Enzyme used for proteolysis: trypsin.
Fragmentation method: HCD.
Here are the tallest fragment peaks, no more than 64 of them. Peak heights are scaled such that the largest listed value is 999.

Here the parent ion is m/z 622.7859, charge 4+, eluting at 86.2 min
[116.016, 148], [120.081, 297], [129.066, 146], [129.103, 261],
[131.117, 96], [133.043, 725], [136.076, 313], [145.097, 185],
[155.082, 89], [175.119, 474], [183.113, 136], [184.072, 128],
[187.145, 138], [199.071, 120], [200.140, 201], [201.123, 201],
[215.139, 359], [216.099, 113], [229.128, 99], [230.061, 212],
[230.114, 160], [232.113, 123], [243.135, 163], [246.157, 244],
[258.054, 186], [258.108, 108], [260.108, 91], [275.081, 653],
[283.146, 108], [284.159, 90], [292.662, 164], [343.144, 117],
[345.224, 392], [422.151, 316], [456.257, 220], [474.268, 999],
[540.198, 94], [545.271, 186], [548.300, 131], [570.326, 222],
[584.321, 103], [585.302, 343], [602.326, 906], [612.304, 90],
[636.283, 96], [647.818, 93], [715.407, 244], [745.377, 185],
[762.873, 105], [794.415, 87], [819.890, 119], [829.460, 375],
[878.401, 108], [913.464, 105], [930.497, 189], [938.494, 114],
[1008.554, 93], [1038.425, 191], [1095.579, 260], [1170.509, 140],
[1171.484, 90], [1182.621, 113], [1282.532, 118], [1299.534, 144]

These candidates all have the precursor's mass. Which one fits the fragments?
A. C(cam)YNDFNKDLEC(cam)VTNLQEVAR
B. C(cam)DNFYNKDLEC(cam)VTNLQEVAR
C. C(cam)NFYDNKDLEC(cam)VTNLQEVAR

Choice C (C(cam)NFYDNKDLEC(cam)VTNLQEVAR).

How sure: 0.99
Ion assignments:
474.268: y4
602.326: y5
133.043: a1
275.081: b2
175.119: y1
345.224: y3
829.460: y7
215.139: internal-LE-CO
585.302: y5-NH3
422.151: b3
136.076: Y immonium
120.081: F immonium
246.157: y2
715.407: y6
456.257: y4-H2O
201.123: internal-VT
930.497: y8
258.054: b2-NH3
292.662: y5-H2O++
243.135: internal-LE
230.114: internal-QE-CO
1299.534: b10
1170.509: b9
183.113: internal-VT-H2O
232.113: internal-C(cam)V-CO
216.099: internal-TN
258.108: internal-QE
913.464: y8-NH3
584.321: y5-H2O
229.128: y2-NH3
260.108: internal-C(cam)V